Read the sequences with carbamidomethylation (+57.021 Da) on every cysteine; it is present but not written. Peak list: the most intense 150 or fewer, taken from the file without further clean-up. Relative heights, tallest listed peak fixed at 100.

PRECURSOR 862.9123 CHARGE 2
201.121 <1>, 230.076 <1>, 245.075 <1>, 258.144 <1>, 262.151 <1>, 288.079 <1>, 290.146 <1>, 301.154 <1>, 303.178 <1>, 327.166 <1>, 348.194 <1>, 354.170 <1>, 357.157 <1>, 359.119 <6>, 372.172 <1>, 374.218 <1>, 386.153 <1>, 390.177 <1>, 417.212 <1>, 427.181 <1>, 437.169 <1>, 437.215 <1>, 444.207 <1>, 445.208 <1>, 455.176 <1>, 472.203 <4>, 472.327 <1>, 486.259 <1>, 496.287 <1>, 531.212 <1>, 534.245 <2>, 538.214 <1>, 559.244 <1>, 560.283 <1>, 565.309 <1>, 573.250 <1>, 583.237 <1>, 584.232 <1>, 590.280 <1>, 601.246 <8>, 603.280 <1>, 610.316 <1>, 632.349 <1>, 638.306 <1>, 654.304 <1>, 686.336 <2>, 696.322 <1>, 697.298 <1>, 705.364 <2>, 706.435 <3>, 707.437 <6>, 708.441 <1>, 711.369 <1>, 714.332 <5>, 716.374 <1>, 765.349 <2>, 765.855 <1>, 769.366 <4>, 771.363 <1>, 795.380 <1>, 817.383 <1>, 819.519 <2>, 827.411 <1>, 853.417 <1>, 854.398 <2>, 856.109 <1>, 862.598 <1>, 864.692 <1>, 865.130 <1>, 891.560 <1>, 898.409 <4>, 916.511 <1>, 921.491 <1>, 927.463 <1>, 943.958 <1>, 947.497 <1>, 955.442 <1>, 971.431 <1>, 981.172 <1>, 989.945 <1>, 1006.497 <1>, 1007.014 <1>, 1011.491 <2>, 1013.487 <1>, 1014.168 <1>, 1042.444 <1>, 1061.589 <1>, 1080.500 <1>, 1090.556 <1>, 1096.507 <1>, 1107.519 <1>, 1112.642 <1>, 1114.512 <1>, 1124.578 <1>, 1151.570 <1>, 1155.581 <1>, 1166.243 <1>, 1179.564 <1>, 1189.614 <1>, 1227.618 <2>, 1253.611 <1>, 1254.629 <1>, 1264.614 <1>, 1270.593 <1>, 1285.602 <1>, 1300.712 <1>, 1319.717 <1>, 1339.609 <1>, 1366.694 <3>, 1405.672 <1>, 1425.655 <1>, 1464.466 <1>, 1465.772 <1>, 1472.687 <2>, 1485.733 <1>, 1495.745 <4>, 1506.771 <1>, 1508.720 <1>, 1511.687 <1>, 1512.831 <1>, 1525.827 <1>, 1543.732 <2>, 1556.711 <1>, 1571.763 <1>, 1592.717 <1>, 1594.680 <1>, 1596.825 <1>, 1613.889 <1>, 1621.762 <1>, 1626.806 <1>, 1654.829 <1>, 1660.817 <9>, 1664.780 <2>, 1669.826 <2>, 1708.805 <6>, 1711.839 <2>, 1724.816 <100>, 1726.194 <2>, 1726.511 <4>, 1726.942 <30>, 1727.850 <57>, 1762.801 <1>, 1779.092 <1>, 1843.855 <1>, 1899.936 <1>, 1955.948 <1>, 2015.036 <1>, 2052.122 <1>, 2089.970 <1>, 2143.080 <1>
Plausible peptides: {"NDELEIIEGM[+15.9949]KFDR": 0.99}
Modified residues: oxidation on M10
Calculated mass: 1723.8087 Da
Precursor mass error: +0.8 ppm
Explained intensity: 46%
Bond coverage: 11 of 13
From protein: 60 kDa heat shock protein, mitochondrial (HSPD1, P10809)
Species: Homo sapiens
Observed mass: 1723.810 Da
Peptide ends: one end was not made by the enzyme
Order not fixed by the main ion series: N1-D2, D13-R14
Interpreted peaks:
mz,ion
290.146,y2
437.215,y3
565.309,y4
769.366,y6
898.409,y7
1011.491,y8
1124.578,y9
1253.611,y10
1366.694,y11
1495.745,y12
230.076,b2
359.119,b3
472.203,b4
601.246,b5
714.332,b6
827.411,b7
1013.487,b9
705.364,y6-CH4SO
947.497,y8-CH4SO
1189.614,y10-CH4SO
455.176,b4-NH3
583.237,b5-H2O
696.322,b6-H2O
697.298,b6-NH3
1096.507,b10-CH4SO
1270.593,b11-H2O
444.207,a4
573.250,a5
686.336,a6
854.398,parent-NH3++
1724.816,parent

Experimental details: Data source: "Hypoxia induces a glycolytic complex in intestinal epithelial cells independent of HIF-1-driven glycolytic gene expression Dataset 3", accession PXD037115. The biological source of the sample is Homo sapiens. The sample: strain: Caco-2; material: cells. For digestion, trypsin was used. Data were collected on Q Exactive. Multiply charged fragments may be listed at their singly charged m/z, since the data were charge-deconvoluted.